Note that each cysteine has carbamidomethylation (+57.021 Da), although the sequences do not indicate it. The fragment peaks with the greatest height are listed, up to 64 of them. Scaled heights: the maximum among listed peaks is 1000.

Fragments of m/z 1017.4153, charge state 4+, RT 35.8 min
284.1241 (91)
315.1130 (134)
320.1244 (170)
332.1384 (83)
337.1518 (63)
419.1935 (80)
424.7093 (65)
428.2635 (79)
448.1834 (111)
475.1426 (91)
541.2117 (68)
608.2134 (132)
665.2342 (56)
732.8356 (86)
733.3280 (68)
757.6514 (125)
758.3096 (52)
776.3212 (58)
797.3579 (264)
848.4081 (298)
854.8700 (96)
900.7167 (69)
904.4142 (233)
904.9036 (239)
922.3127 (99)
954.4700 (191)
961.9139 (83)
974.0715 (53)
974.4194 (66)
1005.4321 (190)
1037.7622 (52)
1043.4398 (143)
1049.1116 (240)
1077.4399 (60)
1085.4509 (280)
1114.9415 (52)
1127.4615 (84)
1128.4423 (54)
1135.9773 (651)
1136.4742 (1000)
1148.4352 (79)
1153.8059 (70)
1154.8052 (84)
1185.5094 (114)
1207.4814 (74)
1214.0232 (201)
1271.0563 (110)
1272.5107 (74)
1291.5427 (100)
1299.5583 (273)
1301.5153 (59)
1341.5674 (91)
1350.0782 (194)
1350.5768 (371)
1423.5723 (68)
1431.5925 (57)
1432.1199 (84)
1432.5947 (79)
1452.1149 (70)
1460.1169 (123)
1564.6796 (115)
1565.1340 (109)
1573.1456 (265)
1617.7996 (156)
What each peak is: internal-PEG at 284.1241, internal-CGP at 315.1130, b3 at 320.1244, y7(2+) at 424.7093, y4 at 428.2635, b4 at 448.1834, internal-CGPC at 475.1426, internal-PCPEG at 541.2117, b5 at 608.2134, b6 at 665.2342, y11(2+) at 732.8356, y18(3+) at 757.6514, y12(2+) at 797.3579, y7 at 848.4081, y13(2+) at 854.8700, y14(2+) at 904.4142, b8 at 922.3127, y15(2+) at 961.9139, y16(2+) at 1005.4321, y27(3+) at 1049.1116, y17(2+) at 1085.4509, y18-17(2+) at 1127.4615, y18(2+) at 1135.9773, y18(2+) iso1 at 1136.4742, y30(3+) at 1153.8059, y19(2+) at 1185.5094, y20(2+) at 1214.0232, y21(2+) at 1271.0563, y22(2+) at 1299.5583, y23-17(2+) at 1341.5674, y23(2+) at 1350.0782, y23(2+) iso1 at 1350.5768, y24(2+) at 1431.5925, y25(2+) at 1460.1169, y27(2+) at 1573.1456
Proposed sequence: DGFQCGPCPEGYTGNGVTCSDVDECRYHPCYPGVR
Confidence: secure
Also possible: none found
Calculated monoisotopic mass: 4065.6233 Da
Intensity explained: 72%
Bond coverage: 22 of 34
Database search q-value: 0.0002
Measured neutral mass: 4065.632 Da

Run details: Source species: Sus scrofa domesticus. Conditions of this sample: material: decellularized heart extracellular matrix hydrogel. Enzymatic digestion was performed using trypsin. Spectra were acquired by HCD fragmentation; the instrument was Q Exactive HF.